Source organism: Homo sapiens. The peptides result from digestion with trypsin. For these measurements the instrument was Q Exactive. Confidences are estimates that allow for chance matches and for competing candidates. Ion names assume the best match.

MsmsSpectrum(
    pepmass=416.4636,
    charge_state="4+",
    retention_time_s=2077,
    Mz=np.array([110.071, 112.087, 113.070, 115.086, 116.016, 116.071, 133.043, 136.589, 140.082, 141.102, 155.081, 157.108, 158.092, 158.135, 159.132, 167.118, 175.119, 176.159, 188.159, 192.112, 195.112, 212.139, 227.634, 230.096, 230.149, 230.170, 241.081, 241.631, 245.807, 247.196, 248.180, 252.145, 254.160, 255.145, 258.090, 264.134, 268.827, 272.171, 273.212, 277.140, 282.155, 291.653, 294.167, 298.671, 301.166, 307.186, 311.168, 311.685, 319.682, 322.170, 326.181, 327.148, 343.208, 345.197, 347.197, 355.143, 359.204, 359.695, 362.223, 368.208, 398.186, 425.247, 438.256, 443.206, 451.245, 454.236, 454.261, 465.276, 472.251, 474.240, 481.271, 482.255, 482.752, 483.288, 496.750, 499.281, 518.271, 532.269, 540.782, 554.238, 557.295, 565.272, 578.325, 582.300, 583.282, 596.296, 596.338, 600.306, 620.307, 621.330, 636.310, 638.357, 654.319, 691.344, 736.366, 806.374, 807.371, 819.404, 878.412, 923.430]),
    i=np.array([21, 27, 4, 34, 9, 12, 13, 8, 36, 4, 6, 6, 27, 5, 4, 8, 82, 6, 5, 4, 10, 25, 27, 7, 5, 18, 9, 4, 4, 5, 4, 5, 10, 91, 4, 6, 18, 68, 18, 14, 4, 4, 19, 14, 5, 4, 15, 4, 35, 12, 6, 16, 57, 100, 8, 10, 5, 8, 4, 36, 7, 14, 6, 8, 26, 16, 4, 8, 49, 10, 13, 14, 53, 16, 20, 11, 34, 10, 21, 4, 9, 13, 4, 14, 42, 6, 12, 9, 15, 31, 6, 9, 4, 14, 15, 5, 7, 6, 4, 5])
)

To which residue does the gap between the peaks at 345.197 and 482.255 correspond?
That is a gap of 137.058, so it matches histidine (H) (residue mass 137.059).

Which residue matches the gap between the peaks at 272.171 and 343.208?
Delta = 71.037; match: alanine (A) (residue mass 71.037).

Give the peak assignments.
{"y1": 175.119, "y2": 272.171, "y2++": 136.589, "y3": 343.208, "y4": 472.251, "y5": 600.306, "b1": 345.197, "b2": 482.255, "b2++": 241.631, "b3": 638.357, "b3++": 319.682, "b4++": 368.208, "b4+++": 245.807, "b6++": 496.750, "b7++": 532.269, "b8++": 596.296, "y1-H2O": 157.108, "y1-NH3": 158.092, "y2-H2O": 254.160, "y2-NH3": 255.145, "y3-NH3": 326.181, "y4-H2O": 454.236, "y5-H2O": 582.300, "y5-NH3": 583.282, "y5-H2O++": 291.653, "y6-NH3": 654.319, "b3-NH3": 621.330, "b3-NH3++": 311.168, "b4-H2O++": 359.204, "b4-NH3++": 359.695, "a2": 454.261, "int. PP-CO": 167.118, "int. PP": 195.112, "int. PC[+57.0215]-CO": 230.096, "int. PC[+57.0215]": 258.090, "int. HR": 294.167, "int. PPC[+57.0215]": 355.143, "int. PPC[+57.0215]AQ": 554.238, "imm H": 110.071, "imm R-NH3": 112.087, "imm C(cam)": 133.043, "whole tag": 230.170}

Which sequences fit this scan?
[+229.1629]-DHRPPC[+57.0215]AQEAPR (almost certain)